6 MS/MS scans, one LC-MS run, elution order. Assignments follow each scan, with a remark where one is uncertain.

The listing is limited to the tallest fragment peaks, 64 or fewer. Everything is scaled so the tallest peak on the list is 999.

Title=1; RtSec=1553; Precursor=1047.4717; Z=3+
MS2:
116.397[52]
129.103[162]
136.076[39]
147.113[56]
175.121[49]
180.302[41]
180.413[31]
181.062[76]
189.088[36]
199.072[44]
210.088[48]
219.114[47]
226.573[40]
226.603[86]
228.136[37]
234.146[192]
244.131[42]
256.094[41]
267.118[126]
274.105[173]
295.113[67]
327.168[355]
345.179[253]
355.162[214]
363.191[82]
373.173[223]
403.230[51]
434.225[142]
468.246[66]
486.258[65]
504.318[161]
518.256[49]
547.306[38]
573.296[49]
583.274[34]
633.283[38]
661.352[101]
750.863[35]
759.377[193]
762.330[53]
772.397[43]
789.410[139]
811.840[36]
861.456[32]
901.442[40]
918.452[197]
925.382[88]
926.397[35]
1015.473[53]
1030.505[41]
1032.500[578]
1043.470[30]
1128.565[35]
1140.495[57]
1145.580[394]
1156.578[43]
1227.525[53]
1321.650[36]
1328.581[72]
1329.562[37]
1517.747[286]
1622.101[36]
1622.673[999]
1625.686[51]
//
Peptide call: VVPQEC[+57.0215]VW[+15.9949]FVQKYMTSSQYEDDVER selected as M+2 [low, 60%]; or VVPQEC[+57.0215]VWFVQKYM[+15.9949]TSSQYEDDVER selected as M+2 [very low, 10%]; or VVPQEC[+57.0215]VWFVQ[+0.9840]KYM[+15.9949]TSSQYEDDVER selected as M+1 [very low, 10%]; or VVPQ[+0.9840]EC[+57.0215]VWFVQKYM[+15.9949]TSSQYEDDVER selected as M+1 [very low, 5%]
Peaks accounted for for the first candidate:
136.076,imm Y
175.121,y1
355.162,internal PQE
403.230,y3
518.256,y4
633.283,y5
762.330,y6
811.840,y13(2+)
925.382,y7
1140.495,y9
1227.525,y10
1328.581,y11
1622.673,y13

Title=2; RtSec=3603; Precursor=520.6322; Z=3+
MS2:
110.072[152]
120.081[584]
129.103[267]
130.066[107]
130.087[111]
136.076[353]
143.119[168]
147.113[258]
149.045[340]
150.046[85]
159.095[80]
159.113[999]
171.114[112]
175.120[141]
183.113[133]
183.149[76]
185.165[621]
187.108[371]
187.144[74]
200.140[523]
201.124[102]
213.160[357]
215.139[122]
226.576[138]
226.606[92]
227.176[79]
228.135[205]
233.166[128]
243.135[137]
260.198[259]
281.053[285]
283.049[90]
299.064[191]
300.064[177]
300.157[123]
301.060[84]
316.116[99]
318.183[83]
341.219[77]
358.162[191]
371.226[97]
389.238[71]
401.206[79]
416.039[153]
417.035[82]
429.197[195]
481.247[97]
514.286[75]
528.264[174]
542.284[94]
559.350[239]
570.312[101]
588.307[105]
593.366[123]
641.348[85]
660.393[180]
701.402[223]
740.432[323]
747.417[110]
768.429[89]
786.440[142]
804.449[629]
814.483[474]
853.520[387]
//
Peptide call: IVIEDAIGSTGLELK selected as M+2 [very high, 99%]
Matched intensity: 33%
Peaks accounted for:
129.103,y1-18
130.087,y1-17
147.113,y1
185.165,a2
213.160,b2
260.198,y2
300.157,internal DAI
316.116,internal EDA
358.162,internal IED
371.226,y3-18
389.238,y3
401.206,internal TGLE
429.197,internal IEDA
514.286,parent-17(3+)
559.350,y5
570.312,b5
641.348,b6
660.393,y6
747.417,y7
786.440,y8-18
804.449,y8

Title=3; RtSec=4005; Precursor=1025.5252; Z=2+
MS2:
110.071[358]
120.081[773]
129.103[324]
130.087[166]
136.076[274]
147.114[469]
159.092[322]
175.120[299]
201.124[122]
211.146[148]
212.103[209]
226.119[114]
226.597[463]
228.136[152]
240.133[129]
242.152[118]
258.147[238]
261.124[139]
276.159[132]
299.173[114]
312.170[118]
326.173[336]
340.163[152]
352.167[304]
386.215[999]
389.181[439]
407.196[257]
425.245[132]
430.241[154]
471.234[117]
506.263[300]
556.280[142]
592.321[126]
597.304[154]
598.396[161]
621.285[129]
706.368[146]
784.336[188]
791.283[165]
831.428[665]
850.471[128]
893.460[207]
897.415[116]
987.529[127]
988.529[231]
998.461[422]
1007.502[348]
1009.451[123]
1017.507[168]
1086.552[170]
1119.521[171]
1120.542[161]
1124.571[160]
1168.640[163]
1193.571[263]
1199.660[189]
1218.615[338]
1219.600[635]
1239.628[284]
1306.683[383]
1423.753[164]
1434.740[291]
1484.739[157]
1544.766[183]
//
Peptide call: FGFFQAIN[+0.9840]HGVPLDVMEK [high, 90%]
Matched intensity: 44%
Peaks accounted for:
110.071,imm H
120.081,imm F
129.103,y1-18
130.087,y1-17
147.114,y1
258.147,y2-18
276.159,y2
326.173,internal PLD
352.167,b3
389.181,y3-18
407.196,y3
425.245,internal VPLD
506.263,y4
556.280,internal PLDVM
621.285,y5
706.368,b13-18(2+)
831.428,y7
987.529,y9
1120.542,b10
1124.571,y10
1219.600,b11
1239.628,y11
1423.753,y13
1544.766,b14

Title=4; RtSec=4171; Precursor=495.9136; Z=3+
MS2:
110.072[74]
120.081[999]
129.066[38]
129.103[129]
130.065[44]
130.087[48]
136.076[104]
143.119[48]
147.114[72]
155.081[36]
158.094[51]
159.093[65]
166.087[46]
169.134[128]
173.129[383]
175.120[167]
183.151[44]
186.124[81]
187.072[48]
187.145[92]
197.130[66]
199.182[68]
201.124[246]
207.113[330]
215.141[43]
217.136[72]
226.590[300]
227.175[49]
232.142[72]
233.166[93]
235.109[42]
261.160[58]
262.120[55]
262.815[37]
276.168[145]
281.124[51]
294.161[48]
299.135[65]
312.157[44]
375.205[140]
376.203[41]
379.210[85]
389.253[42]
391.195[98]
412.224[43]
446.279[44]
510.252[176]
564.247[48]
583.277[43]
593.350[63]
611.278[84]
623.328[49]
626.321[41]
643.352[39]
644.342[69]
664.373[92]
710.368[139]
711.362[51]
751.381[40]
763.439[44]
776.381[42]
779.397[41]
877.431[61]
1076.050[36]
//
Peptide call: SFPSNLESIMFGR selected as M+1 [high, 90%]
Matched intensity: 35%
Peaks accounted for:
120.081,imm F
158.094,y1-17
175.120,y1
207.113,a2
232.142,y2
235.109,b2
281.124,internal PSN-18
299.135,internal PSN
379.210,y3
510.252,y4
710.368,y6

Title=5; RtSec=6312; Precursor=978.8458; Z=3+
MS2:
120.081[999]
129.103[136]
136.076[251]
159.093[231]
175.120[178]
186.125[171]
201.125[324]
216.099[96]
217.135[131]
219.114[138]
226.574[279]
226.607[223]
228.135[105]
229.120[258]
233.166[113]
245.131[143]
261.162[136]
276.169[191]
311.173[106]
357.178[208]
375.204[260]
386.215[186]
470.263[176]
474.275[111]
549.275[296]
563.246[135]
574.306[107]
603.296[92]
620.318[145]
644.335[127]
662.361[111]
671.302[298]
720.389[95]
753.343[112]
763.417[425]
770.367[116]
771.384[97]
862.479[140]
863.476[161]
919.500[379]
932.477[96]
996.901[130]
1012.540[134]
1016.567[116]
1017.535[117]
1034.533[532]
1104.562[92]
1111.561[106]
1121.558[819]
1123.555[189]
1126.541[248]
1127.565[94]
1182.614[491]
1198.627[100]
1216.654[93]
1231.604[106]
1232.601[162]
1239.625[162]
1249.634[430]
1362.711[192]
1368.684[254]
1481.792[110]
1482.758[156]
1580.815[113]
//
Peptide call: DLEQNAVLNELIFALQSN[+0.9840]GVTLYGGPR selected as M+2 [high, 90%]
Matched intensity: 63%
Peaks accounted for:
120.081,imm F
136.076,imm Y
175.120,y1
201.125,a2
216.099,internal QS
219.114,internal FA
228.135,internal LN
229.120,b2
233.166,internal IF-28
261.162,internal IF
357.178,internal LNE
386.215,y4
470.263,internal LNEL
549.275,y5
662.361,y6
671.302,b6
753.343,b7-17
763.417,y7
770.367,b7
862.479,y8
863.476,y8+i
919.500,y9
1034.533,y10
1121.558,y11
1126.541,b10
1231.604,y12-18
1232.601,y12-17
1239.625,b11
1249.634,y12
1362.711,y13
1481.792,b13-18
1482.758,b13-17
1580.815,y15

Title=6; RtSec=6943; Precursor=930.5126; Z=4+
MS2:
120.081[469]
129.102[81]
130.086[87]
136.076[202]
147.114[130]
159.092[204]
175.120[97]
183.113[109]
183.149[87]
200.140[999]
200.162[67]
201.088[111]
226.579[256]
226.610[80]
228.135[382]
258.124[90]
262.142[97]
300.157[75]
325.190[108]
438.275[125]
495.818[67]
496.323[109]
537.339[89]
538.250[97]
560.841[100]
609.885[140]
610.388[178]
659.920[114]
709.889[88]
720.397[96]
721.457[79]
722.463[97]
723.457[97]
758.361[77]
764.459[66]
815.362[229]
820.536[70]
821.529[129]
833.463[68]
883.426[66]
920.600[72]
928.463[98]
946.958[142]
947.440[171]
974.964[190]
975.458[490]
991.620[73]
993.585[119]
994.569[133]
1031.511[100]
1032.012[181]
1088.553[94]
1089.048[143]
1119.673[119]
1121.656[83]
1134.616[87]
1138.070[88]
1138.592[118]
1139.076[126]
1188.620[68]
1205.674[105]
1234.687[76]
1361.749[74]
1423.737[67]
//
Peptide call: NIPINLVLAVVAEVVLLGGAEYYRITN[+0.9840]GLDFEDK [moderate, 70%]
Peaks accounted for:
120.081,imm F
129.102,y1-18
130.086,y1-17
136.076,imm Y
147.114,y1
200.140,a2
228.135,b2
262.142,y2
300.157,internal VAE
325.190,b3
438.275,b4
538.250,y4
764.459,b7
974.964,y17(2+)
1031.511,y18(2+)
1032.012,y18(2+)+i

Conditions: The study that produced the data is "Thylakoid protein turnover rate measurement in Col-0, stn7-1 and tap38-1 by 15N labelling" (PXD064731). The sample derives from Arabidopsis thaliana. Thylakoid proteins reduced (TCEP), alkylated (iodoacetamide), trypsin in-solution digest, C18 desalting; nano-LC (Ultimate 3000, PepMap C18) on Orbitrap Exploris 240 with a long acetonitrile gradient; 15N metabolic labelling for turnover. Sample conditions: strain: Col-0; genotype: wild type; treatment: 15N metabolic labelling. Peptides were generated by digestion with trypsin. Instrument: Orbitrap Exploris 240, HCD.